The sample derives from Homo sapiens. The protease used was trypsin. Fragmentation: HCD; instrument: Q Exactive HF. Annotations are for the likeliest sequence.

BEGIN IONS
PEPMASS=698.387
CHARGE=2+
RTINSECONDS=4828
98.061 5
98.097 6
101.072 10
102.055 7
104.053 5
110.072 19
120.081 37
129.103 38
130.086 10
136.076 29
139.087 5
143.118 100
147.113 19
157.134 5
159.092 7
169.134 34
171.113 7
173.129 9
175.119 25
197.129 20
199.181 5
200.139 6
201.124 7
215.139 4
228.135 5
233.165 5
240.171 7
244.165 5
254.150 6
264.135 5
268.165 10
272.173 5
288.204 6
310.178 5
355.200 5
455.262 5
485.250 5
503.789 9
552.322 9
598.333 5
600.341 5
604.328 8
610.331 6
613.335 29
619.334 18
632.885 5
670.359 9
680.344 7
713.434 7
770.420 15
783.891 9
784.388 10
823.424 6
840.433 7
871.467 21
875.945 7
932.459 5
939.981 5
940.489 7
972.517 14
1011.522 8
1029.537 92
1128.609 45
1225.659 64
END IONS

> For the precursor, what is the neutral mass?
That works out to 1394.759 Da: (m/z − 1.00728) × 2.

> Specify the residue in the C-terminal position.
Arginine, R.

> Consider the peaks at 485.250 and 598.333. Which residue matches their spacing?
The peaks are 113.083 apart, matching leucine or isoleucine (L/I) with residue mass 113.084.

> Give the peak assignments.
| m/z | ion |
|---|---|
| 175.119 | y1+ |
| 485.250 | y3+ |
| 598.333 | y4+ |
| 770.420 | y6+ |
| 871.467 | y7+ |
| 972.517 | y8+ |
| 1029.537 | y9+ |
| 1128.609 | y10+ |
| 1225.659 | y11+ |
| 613.335 | y11++ |
| 171.113 | b1+ |
| 268.165 | b2+ |
| 1011.522 | y9-H2O+ |
| 604.328 | y11-H2O++ |
| 143.118 | a1+ |
| 240.171 | a2+ |
| 169.134 | int PV-CO |
| 197.129 | int PV |
| 215.139 | int TL |
| 254.150 | int PVG |
| 355.200 | int PVGT |
| 120.081 | imm F |
| 136.076 | imm Y |

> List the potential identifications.
[Carbamidomethyl]-LPVGTTATLYFR
Reliability: 0.85